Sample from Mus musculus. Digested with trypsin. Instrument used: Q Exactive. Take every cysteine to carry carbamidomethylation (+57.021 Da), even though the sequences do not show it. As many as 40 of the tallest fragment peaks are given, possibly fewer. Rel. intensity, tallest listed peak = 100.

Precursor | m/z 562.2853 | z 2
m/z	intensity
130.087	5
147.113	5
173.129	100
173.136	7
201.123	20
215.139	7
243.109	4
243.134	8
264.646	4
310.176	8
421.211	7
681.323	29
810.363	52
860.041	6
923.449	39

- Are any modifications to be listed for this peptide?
  No, there is none to report.

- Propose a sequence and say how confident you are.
  SLIENQEYK
ID confidence: confident

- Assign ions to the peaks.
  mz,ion
173.129,a2
810.363,y6
923.449,y7
681.323,y5
201.123,b2
243.134,int. IE
310.176,y2
421.211,y3-H2O
215.139,int. IE-CO
130.087,y1-NH3
147.113,y1
243.109,int. NQ

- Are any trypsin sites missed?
  No missed cleavages.